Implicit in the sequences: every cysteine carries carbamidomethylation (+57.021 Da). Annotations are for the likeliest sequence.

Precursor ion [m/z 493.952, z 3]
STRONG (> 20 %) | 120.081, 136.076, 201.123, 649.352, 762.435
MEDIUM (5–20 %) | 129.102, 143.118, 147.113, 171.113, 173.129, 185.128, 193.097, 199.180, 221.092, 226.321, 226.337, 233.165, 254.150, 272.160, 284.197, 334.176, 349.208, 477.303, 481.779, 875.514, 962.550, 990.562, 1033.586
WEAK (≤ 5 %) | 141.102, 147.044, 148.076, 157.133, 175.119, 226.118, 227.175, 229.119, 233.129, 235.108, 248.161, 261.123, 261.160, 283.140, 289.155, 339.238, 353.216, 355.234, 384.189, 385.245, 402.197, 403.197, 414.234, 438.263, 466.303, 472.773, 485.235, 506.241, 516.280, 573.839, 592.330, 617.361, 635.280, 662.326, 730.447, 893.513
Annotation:
m/z 147.113: y1 +K
m/z 248.161: y2 +T
m/z 349.208: y3 +T
m/z 477.303: y4 +K
m/z 592.330: y5 +D
m/z 649.352: y6 +G
m/z 762.435: y7 +L
m/z 875.514: y8 +I
m/z 438.263: y8²⁺
m/z 962.550: y9 +S
m/z 481.779: y9²⁺
m/z 1033.586: y10 +A
m/z 573.839: y11²⁺ +L
m/z 221.092: b2 +YG
m/z 334.176: b3 +L
m/z 129.102: y1-H2O
m/z 472.773: y9-H2O²⁺
m/z 193.097: a2
m/z 143.118: int. GL-CO
m/z 157.133: int. LA-CO
m/z 171.113: int. GL
m/z 173.129: int. SI-CO
m/z 185.128: int. LA
m/z 199.180: int. LL-CO
m/z 201.123: int. SI
m/z 227.175: int. LL
m/z 254.150: int. LAS-H2O
m/z 272.160: int. LAS
m/z 284.197: int. GLL
m/z 355.234: int. GLLA
m/z 385.245: int. LLAS
m/z 402.197: int. GDKT
m/z 414.234: int. LGDK
m/z 136.076: Imm-Y
What it could be:
1. YGLLASILGDKTTK (0.99)
Calculated monoisotopic mass: 1478.8344 Da
Matched intensity: 73%
Bond coverage: 12 of 13
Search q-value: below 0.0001
Likely also present: DILFPYIKENVK, 3+, precursor 493.61. Ions: b2 229.119, y5 617.361, y6 730.447, y7 893.513, b8 990.562

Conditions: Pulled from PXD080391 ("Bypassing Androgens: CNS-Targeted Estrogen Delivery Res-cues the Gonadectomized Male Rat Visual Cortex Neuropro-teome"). Sample from Rattus norvegicus. Conditions of this sample: strain: Brown Norway; material: visual cortex; treatment: orchiectomy. The digest was prepared with trypsin. Data were collected on Orbitrap Exploris 480.